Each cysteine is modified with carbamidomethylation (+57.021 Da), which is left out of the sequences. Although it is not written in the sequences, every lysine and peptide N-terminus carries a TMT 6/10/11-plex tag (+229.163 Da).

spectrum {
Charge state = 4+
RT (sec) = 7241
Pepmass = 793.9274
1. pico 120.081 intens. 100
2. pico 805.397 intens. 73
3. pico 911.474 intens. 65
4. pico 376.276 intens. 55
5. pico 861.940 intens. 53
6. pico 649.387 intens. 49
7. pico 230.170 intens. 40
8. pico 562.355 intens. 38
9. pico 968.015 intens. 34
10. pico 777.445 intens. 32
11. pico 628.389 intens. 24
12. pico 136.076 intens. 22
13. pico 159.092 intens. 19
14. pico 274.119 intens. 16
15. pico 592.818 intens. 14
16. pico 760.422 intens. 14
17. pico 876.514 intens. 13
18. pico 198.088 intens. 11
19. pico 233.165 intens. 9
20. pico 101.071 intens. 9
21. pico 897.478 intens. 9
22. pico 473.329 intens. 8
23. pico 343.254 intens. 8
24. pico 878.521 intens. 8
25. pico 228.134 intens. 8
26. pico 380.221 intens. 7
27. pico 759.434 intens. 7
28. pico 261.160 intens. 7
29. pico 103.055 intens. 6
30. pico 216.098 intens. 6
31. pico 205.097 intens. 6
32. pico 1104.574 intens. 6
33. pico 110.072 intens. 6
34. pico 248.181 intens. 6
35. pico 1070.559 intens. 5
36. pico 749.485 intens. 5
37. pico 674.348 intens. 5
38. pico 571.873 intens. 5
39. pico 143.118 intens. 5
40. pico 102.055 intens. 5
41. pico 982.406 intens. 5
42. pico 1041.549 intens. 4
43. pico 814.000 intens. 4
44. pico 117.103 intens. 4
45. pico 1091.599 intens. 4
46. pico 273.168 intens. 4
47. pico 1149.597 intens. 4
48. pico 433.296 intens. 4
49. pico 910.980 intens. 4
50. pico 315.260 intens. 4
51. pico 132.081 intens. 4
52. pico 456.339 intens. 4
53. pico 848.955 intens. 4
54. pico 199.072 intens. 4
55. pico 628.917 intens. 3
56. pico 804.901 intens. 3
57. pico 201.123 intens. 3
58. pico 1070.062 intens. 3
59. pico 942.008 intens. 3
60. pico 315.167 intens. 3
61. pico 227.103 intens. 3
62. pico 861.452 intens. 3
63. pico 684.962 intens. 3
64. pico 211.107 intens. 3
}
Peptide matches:
  ILGDMRPGDYFDLVLFGSAVQSWK - near certain, 99%
Chemical formula: C142[13C]8H228N32[15N]2O39S
Mass error: -0.9 ppm
Matched intensity: 86%
Backbone bonds with an ion: 17 of 23
Taxon: Bos taurus
Measured neutral mass: 3171.680 Da
Residues the ladder does not order: G3-D4, R6-D9, F11-D12, S18-A19
Assignments: 376.276 y1+, 562.355 y2+, 649.387 y3+, 777.445 y4+, 876.514 y5+, 1091.599 y8+, 343.254 b1+, 456.339 b2+, 628.389 b4+, 759.434 b5+, 592.818 b9++, 674.348 b10++, 805.397 b12++, 861.940 b13++, 911.474 b14++, 968.015 b15++, 1041.549 b16++, 1070.062 b17++, 273.168 y2-NH3++, 760.422 y4-NH3+, 380.221 y4-H2O++, 1104.574 b18-H2O++, 315.260 a1+, 198.088 QS-H2O internal, 205.097 FG internal, 216.098 QS internal, 228.134 VQ internal, 233.165 LF-CO internal, 261.160 LF internal, 274.119 SW internal, 315.167 VQS internal, 101.071 imm. Q, 120.081 imm. F, 136.076 imm. Y, 159.092 imm. W, 230.170 intact tag, 1070.559 b17++ isotope

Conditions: Sample: Bos taurus. Sample conditions: material: serum. Digested with trypsin. What were the spectra measured on? Q Exactive.